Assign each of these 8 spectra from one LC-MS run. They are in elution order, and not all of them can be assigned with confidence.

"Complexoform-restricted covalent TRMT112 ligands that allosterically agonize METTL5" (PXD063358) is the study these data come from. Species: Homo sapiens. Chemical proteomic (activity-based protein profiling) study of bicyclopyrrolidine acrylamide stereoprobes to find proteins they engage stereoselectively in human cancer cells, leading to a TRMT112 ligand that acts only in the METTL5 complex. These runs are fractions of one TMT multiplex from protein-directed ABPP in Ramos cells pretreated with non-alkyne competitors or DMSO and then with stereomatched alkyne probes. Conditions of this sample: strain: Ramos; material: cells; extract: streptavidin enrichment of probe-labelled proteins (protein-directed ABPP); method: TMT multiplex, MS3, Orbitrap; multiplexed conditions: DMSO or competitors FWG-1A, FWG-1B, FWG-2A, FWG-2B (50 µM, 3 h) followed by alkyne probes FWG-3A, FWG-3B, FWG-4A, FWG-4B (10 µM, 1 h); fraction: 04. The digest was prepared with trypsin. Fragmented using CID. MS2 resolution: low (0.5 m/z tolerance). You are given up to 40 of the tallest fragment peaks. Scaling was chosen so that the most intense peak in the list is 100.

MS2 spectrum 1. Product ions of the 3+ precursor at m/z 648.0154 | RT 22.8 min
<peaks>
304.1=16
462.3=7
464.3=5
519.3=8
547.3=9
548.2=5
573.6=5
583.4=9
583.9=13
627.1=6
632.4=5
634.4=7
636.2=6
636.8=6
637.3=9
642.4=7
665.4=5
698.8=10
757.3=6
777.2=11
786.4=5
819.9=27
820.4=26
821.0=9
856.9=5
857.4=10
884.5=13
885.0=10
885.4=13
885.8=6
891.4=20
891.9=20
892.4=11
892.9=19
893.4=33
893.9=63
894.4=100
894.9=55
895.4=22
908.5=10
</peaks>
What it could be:
* [TMTpro]-GK[TMTpro]ELETENEER: 0.98
Error: -2.9 ppm
Backbone bonds with an ion: 5 of 10
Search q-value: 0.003
Source protein: Mitochondrial nucleoid-associated protein 1 (MTNAP1, Q9BSJ5)
Order not fixed by the main ion series: G1-E3, L4-E5, T6-E7, N8-E9
Interpreted peaks:
<peaks>
304.1=16 [y2]
462.3=7 [b3^2]
464.3=5 [?]
519.3=8 [?]
547.3=9 [y4]
548.2=5 [?]
573.6=5 [?]
583.4=9 [b5^2]
583.9=13 [?]
627.1=6 [?]
632.4=5 [?]
634.4=7 [?]
636.2=6 [?]
636.8=6 [?]
637.3=9 [?]
642.4=7 [?]
665.4=5 [?]
698.8=10 [b7^2]
757.3=6 [?]
777.2=11 [y6]
786.4=5 [?]
819.9=27 [b9^2]
820.4=26 [?]
821.0=9 [?]
856.9=5 [?]
857.4=10 [?]
884.5=13 [b10^2]
885.0=10 [?]
885.4=13 [?]
885.8=6 [?]
891.4=20 [?]
891.9=20 [?]
892.4=11 [?]
892.9=19 [?]
893.4=33 [?]
893.9=63 [?]
894.4=100 [?]
894.9=55 [?]
895.4=22 [?]
908.5=10 [?]
</peaks>

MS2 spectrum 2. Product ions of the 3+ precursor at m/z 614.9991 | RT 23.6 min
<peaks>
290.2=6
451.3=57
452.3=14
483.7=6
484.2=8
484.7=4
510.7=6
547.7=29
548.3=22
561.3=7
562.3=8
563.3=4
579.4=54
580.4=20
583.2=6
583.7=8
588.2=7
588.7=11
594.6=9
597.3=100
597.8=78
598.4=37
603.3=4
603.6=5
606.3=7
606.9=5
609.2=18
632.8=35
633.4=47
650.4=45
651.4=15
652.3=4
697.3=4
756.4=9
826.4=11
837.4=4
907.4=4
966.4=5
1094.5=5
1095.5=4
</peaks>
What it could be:
* [TMTpro]-QQM[Oxidation]EEQVAQK[TMTpro]: 0.99
Error: -2.6 ppm
Backbone bonds with an ion: 7 of 9
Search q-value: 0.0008
Source protein: Switch-associated protein 70 (SWAP70, Q9UH65)
Order not fixed by the main ion series: Q1-Q2, M3-E4
Interpreted peaks:
<peaks>
290.2=6 [y2^2]
451.3=57 [y1]
452.3=14 [y1 iso1]
483.7=6 [?]
484.2=8 [b5^2]
484.7=4 [?]
510.7=6 [?]
547.7=29 [b6^2]
548.3=22 [?]
561.3=7 [b2]
562.3=8 [y2-17]
563.3=4 [?]
579.4=54 [y2]
580.4=20 [y2 iso1]
583.2=6 [?]
583.7=8 [?]
588.2=7 [?]
588.7=11 [b7-18^2 or b7-17^2]
594.6=9 [?]
597.3=100 [b7^2]
597.8=78 [?]
598.4=37 [?]
603.3=4 [?]
603.6=5 [?]
606.3=7 [?]
606.9=5 [?]
609.2=18 [p-18^3]
632.8=35 [b8^2]
633.4=47 [?]
650.4=45 [y3]
651.4=15 [y3 iso1]
652.3=4 [?]
697.3=4 [?]
756.4=9 [?]
826.4=11 [?]
837.4=4 [b4]
907.4=4 [?]
966.4=5 [b5]
1094.5=5 [b6]
1095.5=4 [?]
</peaks>

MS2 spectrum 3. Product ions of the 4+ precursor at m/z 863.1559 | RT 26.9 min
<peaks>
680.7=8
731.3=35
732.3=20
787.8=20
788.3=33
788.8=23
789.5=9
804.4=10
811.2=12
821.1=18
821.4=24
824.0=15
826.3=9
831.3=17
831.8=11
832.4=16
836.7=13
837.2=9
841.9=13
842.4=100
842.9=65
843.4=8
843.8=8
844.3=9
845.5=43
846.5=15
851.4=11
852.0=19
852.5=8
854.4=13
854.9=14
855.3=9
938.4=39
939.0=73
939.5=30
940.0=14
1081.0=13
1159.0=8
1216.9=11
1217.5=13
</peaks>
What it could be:
* [TMTpro]-QGNSLGASDGVDNTVRPGDQGSSSQPNSEER: 0.60
Interpreted peaks:
<peaks>
680.7=8 [?]
731.3=35 [y6]
732.3=20 [y6 iso1]
787.8=20 [?]
788.3=33 [y15^2]
788.8=23 [?]
789.5=9 [?]
804.4=10 [b5]
811.2=12 [y23^3 or b14^2]
821.1=18 [?]
821.4=24 [?]
824.0=15 [?]
826.3=9 [?]
831.3=17 [?]
831.8=11 [?]
832.4=16 [?]
836.7=13 [?]
837.2=9 [?]
841.9=13 [?]
842.4=100 [?]
842.9=65 [?]
843.4=8 [?]
843.8=8 [?]
844.3=9 [?]
845.5=43 [?]
846.5=15 [?]
851.4=11 [?]
852.0=19 [?]
852.5=8 [?]
854.4=13 [?]
854.9=14 [?]
855.3=9 [?]
938.4=39 [?]
939.0=73 [b16^2]
939.5=30 [?]
940.0=14 [?]
1081.0=13 [?]
1159.0=8 [y22^2]
1216.9=11 [?]
1217.5=13 [?]
</peaks>

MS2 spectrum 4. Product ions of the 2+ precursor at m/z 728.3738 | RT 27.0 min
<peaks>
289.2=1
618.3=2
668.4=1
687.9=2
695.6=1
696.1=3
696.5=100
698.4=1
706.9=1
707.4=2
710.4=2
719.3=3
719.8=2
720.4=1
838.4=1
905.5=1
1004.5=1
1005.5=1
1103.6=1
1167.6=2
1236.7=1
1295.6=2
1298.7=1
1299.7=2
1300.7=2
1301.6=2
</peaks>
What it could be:
* [TMTpro]-M[Oxidation]VSAEISENR: 0.90
Error: -2.0 ppm
Backbone bonds with an ion: 2 of 9
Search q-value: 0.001
Source protein: Splicing regulator SDE2 (SDE2, Q6IQ49)
Order not fixed by the main ion series: M1-E5, I6-E8, N9-R10
Interpreted peaks:
<peaks>
289.2=1 [y2]
618.3=2 [?]
668.4=1 [?]
687.9=2 [?]
695.6=1 [?]
696.1=3 [?]
696.5=100 [?]
698.4=1 [?]
706.9=1 [?]
707.4=2 [?]
710.4=2 [?]
719.3=3 [p-18^2]
719.8=2 [?]
720.4=1 [?]
838.4=1 [b5]
905.5=1 [?]
1004.5=1 [?]
1005.5=1 [?]
1103.6=1 [?]
1167.6=2 [b8]
1236.7=1 [?]
1295.6=2 [?]
1298.7=1 [?]
1299.7=2 [?]
1300.7=2 [?]
1301.6=2 [?]
</peaks>

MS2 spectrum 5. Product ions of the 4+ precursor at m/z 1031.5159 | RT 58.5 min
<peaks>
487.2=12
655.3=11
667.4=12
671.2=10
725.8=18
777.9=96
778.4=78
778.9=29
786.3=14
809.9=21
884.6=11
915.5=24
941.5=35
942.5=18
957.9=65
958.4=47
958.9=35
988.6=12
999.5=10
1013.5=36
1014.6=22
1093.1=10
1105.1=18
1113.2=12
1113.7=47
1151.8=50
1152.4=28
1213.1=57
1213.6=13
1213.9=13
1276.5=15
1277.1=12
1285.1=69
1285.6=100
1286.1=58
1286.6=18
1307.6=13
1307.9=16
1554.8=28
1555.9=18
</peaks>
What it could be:
* [TMTpro]-DRAEEPM[Oxidation]ATEPAPAGAPGDLGSQPPAAK[TMTpro]DPSPSVQG: 0.60
Interpreted peaks:
<peaks>
487.2=12 [y5]
655.3=11 [?]
667.4=12 [?]
671.2=10 [y7]
725.8=18 [b10^2]
777.9=96 [y13^2]
778.4=78 [?]
778.9=29 [?]
786.3=14 [y8]
809.9=21 [b12^2]
884.6=11 [?]
915.5=24 [?]
941.5=35 [?]
942.5=18 [?]
957.9=65 [b16^2]
958.4=47 [?]
958.9=35 [?]
988.6=12 [?]
999.5=10 [?]
1013.5=36 [?]
1014.6=22 [?]
1093.1=10 [?]
1105.1=18 [y20^2]
1113.2=12 [?]
1113.7=47 [?]
1151.8=50 [b29^3]
1152.4=28 [?]
1213.1=57 [b31^3]
1213.6=13 [?]
1213.9=13 [?]
1276.5=15 [b23-17^2 or b23-18^2]
1277.1=12 [?]
1285.1=69 [?]
1285.6=100 [b23^2]
1286.1=58 [?]
1286.6=18 [?]
1307.6=13 [b34^3]
1307.9=16 [?]
1554.8=28 [y13]
1555.9=18 [y13 iso1]
</peaks>

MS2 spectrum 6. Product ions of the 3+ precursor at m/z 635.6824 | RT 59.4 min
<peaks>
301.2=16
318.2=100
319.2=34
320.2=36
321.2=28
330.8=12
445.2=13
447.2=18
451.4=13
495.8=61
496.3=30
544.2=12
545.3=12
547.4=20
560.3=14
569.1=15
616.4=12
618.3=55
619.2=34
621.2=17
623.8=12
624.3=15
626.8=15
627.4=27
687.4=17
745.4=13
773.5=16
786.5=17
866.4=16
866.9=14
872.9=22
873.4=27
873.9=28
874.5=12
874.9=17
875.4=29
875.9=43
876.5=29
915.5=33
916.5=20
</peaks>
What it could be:
* [TMTpro]-TRLEADEVAAQLER: 0.99
Error: -1.8 ppm
Backbone bonds with an ion: 5 of 13
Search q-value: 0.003
Source protein: Outer dense fiber protein 2 (ODF2, Q5BJF6)
Order not fixed by the main ion series: T1-D6, Q11-R14
Interpreted peaks:
<peaks>
301.2=16 [?]
318.2=100 [?]
319.2=34 [?]
320.2=36 [?]
321.2=28 [?]
330.8=12 [?]
445.2=13 [?]
447.2=18 [?]
451.4=13 [?]
495.8=61 [b6^2]
496.3=30 [?]
544.2=12 [?]
545.3=12 [y4]
547.4=20 [?]
560.3=14 [b7^2]
569.1=15 [?]
616.4=12 [y5]
618.3=55 [?]
619.2=34 [?]
621.2=17 [?]
623.8=12 [?]
624.3=15 [?]
626.8=15 [?]
627.4=27 [?]
687.4=17 [y6]
745.4=13 [?]
773.5=16 [?]
786.5=17 [y7]
866.4=16 [?]
866.9=14 [?]
872.9=22 [?]
873.4=27 [?]
873.9=28 [?]
874.5=12 [?]
874.9=17 [?]
875.4=29 [?]
875.9=43 [?]
876.5=29 [?]
915.5=33 [y8]
916.5=20 [y8 iso1]
</peaks>

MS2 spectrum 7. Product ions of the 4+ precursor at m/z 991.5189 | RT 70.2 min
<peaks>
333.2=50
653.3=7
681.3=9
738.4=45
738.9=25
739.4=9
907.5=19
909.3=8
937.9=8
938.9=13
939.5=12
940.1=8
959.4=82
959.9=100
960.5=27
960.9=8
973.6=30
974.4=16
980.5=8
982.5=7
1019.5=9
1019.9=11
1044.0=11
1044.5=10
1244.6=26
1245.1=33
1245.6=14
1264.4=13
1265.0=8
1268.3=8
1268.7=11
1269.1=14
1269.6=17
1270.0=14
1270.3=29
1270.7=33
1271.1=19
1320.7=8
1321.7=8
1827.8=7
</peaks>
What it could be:
* [TMTpro]-ETEQDRPSQNNTIGLVGQTDAPEVTREELK[TMTpro]: 0.60
Interpreted peaks:
<peaks>
333.2=50 [?]
653.3=7 [?]
681.3=9 [?]
738.4=45 [y10^2]
738.9=25 [?]
739.4=9 [?]
907.5=19 [b5]
909.3=8 [b13^2]
937.9=8 [b14^2]
938.9=13 [y14^2]
939.5=12 [?]
940.1=8 [?]
959.4=82 [?]
959.9=100 [?]
960.5=27 [?]
960.9=8 [?]
973.6=30 [?]
974.4=16 [?]
980.5=8 [?]
982.5=7 [?]
1019.5=9 [?]
1019.9=11 [y25^3]
1044.0=11 [b16^2]
1044.5=10 [?]
1244.6=26 [?]
1245.1=33 [b20^2]
1245.6=14 [?]
1264.4=13 [?]
1265.0=8 [?]
1268.3=8 [?]
1268.7=11 [?]
1269.1=14 [?]
1269.6=17 [?]
1270.0=14 [?]
1270.3=29 [?]
1270.7=33 [?]
1271.1=19 [?]
1320.7=8 [?]
1321.7=8 [?]
1827.8=7 [?]
</peaks>

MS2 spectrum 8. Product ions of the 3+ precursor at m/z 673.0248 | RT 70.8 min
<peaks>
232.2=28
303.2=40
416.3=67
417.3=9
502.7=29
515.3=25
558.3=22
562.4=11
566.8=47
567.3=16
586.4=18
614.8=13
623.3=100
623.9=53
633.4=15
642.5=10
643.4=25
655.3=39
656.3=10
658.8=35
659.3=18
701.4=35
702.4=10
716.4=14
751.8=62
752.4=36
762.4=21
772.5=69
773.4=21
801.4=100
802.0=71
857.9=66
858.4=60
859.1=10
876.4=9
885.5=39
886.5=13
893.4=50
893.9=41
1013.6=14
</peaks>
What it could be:
* [TMTpro]-QEAENQQLADAVLAGR: 0.99
Error: -1.7 ppm
Backbone bonds with an ion: 13 of 15
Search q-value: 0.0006
Source protein: Polyamine-modulated factor 1 (PMF1, Q6P1K2)
Order not fixed by the main ion series: Q1-E2, G15-R16
Interpreted peaks:
<peaks>
232.2=28 [y2]
303.2=40 [y3]
416.3=67 [y4]
417.3=9 [y4 iso1]
502.7=29 [?]
515.3=25 [y5]
558.3=22 [?]
562.4=11 [b2]
566.8=47 [?]
567.3=16 [?]
586.4=18 [y6]
614.8=13 [b8-18^2 or b8-17^2]
623.3=100 [b8^2]
623.9=53 [?]
633.4=15 [b3]
642.5=10 [?]
643.4=25 [?]
655.3=39 [?]
656.3=10 [?]
658.8=35 [b9^2]
659.3=18 [?]
701.4=35 [y7]
702.4=10 [y7 iso1]
716.4=14 [b10^2]
751.8=62 [b11^2]
752.4=36 [?]
762.4=21 [b4]
772.5=69 [y8]
773.4=21 [y8 iso1]
801.4=100 [b12^2]
802.0=71 [?]
857.9=66 [b13^2]
858.4=60 [?]
859.1=10 [?]
876.4=9 [b5]
885.5=39 [y9]
886.5=13 [y9 iso1]
893.4=50 [b14^2]
893.9=41 [?]
1013.6=14 [y10]
</peaks>